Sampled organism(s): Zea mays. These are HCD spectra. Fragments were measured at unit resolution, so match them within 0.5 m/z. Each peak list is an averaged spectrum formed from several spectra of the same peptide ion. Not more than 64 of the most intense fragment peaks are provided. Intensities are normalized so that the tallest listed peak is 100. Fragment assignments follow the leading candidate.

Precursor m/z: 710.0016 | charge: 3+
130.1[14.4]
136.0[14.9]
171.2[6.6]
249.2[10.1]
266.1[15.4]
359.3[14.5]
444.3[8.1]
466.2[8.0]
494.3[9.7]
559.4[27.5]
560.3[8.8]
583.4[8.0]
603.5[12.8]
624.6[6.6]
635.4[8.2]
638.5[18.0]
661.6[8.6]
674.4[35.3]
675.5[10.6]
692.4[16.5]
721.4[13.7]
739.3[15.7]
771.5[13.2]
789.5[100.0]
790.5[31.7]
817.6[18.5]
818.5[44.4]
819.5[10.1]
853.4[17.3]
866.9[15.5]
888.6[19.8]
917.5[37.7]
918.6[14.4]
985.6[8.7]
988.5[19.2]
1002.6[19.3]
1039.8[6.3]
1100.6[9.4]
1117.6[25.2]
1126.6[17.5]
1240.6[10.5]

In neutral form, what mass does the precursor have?
In daltons, 2126.983, from (m/z − 1.00728) × 3.

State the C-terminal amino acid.
It is arginine (R).

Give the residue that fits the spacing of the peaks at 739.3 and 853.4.
Observed 114.1, residue mass 114.0, matched to asparagine (N).

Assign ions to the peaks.
| m/z | ion |
|---|---|
| 359.3 | y3 +IAR |
| 559.4 | y5 +TV |
| 674.4 | y6 +D |
| 888.6 | y8 +VD |
| 1002.6 | y9 +N |
| 1117.6 | y10 +D |
| 266.1 | b2 +HQ |
| 494.3 | b4 +LD |
| 739.3 | b7 +GST |
| 853.4 | b8 +N |
| 1126.6 | b11 +SAD |
| 1240.6 | b12 +N |
| 171.2 | y3-H2O 2+ |
| 771.5 | y7-H2O |
| 985.6 | y9-NH3 |
| 1100.6 | y10-NH3 |
| 249.2 | b2-NH3 |
| 721.4 | b7-H2O |
| 661.6 | b13-H2O 2+ |
| 638.5 | y12 2+ or b6 |
| 789.5 | y7 or y15 2+ |
| 560.3 | y5 M+1 |
| 675.5 | y6 M+1 |

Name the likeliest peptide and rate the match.
HQLDGSTNSADNVDDTVIAR
Confidence in the match: 99%
Lower-ranked matches: -

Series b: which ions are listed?
b2, b4, b7, b8, b11 and b12.

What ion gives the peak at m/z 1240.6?
The ion b12 gives the peak at m/z 1240.6; it corresponds to the first 12 residues (HQLDGSTNSADN), charge 1+.

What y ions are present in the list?
y3, y5, y6, y8, y9 and y10.